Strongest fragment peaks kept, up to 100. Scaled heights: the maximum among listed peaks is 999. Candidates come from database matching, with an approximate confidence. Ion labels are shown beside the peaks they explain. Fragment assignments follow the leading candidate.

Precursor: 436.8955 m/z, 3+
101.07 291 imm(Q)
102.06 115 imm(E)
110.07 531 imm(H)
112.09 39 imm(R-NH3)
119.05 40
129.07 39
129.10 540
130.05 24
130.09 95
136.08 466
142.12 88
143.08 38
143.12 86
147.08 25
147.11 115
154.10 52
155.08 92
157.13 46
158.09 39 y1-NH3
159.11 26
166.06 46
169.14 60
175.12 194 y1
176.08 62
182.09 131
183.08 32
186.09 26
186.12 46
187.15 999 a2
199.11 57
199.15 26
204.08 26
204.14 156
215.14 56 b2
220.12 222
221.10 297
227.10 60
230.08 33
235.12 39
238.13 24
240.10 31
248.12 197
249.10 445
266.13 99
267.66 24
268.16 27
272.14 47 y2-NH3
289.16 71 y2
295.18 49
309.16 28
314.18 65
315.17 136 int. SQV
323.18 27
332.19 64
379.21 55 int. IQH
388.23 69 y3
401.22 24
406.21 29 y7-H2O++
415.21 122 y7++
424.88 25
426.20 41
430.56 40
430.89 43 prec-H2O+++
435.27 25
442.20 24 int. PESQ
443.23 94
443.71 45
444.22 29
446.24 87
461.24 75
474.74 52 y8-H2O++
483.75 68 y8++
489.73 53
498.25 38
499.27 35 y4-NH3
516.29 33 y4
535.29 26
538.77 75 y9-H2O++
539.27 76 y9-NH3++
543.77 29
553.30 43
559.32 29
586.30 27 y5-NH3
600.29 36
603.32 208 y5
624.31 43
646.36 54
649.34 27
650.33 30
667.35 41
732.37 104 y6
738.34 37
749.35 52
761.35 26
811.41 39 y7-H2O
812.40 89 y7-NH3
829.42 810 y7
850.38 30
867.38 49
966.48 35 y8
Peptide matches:
  TIQHPESQVNR	99%
Modified residues: none; Calculated monoisotopic mass: 1307.6582 Da; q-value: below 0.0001; From protein: Target of rapamycin complex subunit LST8 (CAALFM_CR06090WA, Q59V90); Position in protein: 27-37; Taxon: Candida albicans; Observed mass: 1307.665 Da; Order not shown by the fragments: T1-I2

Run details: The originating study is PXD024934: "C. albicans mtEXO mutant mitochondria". Sample from Candida albicans. Sample details: material: isolated mitochondria; extract: FASP trypsin digest. Proteolytic enzyme: trypsin. Instrument = LTQ Orbitrap Elite; fragmentation = HCD.